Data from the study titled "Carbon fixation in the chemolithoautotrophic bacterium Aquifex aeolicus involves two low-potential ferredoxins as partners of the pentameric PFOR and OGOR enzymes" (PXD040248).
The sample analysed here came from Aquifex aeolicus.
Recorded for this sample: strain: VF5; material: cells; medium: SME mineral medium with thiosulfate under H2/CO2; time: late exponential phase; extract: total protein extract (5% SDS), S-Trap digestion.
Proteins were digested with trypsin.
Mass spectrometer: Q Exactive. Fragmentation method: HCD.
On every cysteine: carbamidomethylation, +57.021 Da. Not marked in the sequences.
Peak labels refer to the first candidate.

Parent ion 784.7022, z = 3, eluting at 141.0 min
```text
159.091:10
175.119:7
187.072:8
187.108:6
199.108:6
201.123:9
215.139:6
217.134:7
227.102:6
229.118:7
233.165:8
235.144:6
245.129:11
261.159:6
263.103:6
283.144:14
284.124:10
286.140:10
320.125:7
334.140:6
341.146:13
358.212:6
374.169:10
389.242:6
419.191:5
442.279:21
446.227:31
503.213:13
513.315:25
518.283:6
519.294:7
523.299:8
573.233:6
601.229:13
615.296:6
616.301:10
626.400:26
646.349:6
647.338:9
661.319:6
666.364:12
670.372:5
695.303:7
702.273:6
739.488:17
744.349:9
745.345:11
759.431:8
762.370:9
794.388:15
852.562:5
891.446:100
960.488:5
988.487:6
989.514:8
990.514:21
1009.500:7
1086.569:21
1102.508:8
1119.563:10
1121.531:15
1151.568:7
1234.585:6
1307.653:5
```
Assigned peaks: 389.242 -> y3 +LEK, 518.283 -> y4 +E, 794.388 -> y6 +FE, 891.446 -> y7 +P, 446.227 -> y7++, 990.514 -> y8 +V, 1119.563 -> y9 +E, 263.103 -> b2 +FD, 320.125 -> b3 +G, 419.191 -> b4 +V, 661.319 -> b6 +EL, 762.370 -> b7 +T, 1102.508 -> b10 +PEN, 744.349 -> b7-H2O, 286.140 -> GVE internal, 341.146 -> PEN internal, 374.169 -> PFE internal, 503.213 -> PFEE internal, 601.229 -> PENME internal, 616.301 -> PFEEL internal, 745.345 -> PFEELE internal
Proposed sequence: FDGVELTPENMEVPFEELEK
Confidence in the match: 99%
PTMs: none; Molecular formula: C105H158N22O37S; Error: -1.3 ppm; Share of listed intensity explained: 45%; Cleavages seen: 12 of 19; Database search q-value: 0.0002; Organism: Aquifex aeolicus; Observed mass: 2351.085 Da; Stretches of unproven order: F1-D2, E5-L6, P8-N10, F15-E16, L18-K20
Likely co-fragmented peptide: VYTEDGYVEYDYLILAPGIR [z=3] - 175.119 -> y1, 442.279 -> y4, 513.315 -> y5, 626.400 -> y6, 739.488 -> y7, 852.562 -> y8